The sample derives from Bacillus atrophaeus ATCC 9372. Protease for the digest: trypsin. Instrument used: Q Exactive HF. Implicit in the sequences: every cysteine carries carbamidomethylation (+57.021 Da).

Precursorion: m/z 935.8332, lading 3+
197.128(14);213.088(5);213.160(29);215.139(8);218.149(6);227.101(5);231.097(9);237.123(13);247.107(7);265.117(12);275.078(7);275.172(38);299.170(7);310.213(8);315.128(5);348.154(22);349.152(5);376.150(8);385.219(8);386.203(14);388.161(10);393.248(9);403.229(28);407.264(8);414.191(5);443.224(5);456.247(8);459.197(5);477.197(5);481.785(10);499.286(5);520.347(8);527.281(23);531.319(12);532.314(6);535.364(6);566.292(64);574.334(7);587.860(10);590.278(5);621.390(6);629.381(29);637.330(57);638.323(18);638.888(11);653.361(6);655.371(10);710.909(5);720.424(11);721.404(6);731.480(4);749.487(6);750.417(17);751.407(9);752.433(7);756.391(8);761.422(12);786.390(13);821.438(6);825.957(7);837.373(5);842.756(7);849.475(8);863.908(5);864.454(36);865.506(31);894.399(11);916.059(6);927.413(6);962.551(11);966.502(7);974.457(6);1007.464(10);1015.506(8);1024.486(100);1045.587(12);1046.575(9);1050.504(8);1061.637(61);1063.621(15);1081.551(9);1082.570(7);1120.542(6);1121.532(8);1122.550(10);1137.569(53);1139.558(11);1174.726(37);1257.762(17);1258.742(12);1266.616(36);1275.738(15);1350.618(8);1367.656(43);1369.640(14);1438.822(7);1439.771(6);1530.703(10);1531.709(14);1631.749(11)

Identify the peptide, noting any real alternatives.
IVENAKPLPVITYTEICNLAYQGAK (very high)

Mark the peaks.
197.13,int PV
213.09,int TE-H2O
213.16,b2+
215.14,int IT
218.15,y2+
231.10,int TE
237.12,int TY-CO
247.11,int TY-H2O
265.12,int TY
275.08,int CN
275.17,y3+
299.17,int NLA
310.21,int LPV
315.13,int ENA
349.15,int YQG
385.22,y4-H2O+
386.20,y4-NH3+
388.16,int ICN
403.23,y4+
407.26,int PLPV
443.22,int ENAK
456.25,b4+
481.79,b9++
499.29,a5+
520.35,int PLPVI
527.28,b5+
531.32,b10++
566.29,y5+
587.86,b11++
629.38,b12-H2O++
637.33,y6+
655.37,b6+
710.91,b13-H2O++
750.42,y7+
752.43,b7+
825.96,b15-H2O++
864.45,y8+
865.51,b8+
962.55,b9+
1007.46,y9-NH3+
1024.49,y9+
1061.64,b10+
1120.54,y10-NH3+
1137.57,y10+
1174.73,b11+
1257.76,b12-H2O+
1258.74,b12-NH3+
1266.62,y11+
1350.62,y12-NH3+
1367.66,y12+
1438.82,b13+
1530.70,y13+
1531.71,y13+ 13C
1631.75,y14+

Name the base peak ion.
m/z 1024.486 is assigned as y9+, that is, the last 9 residues (CNLAYQGAK), charge 1+.

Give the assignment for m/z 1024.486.
The peak at m/z 1024.486 is y9+: the last 9 residues (CNLAYQGAK), charge 1+.

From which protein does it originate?
Aspartokinase (BATR1942_06185, A0ABN3Z9D3), residues 190 to 214.

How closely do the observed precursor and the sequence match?
Calculated m/z: 935.8334; error: -0.2 ppm.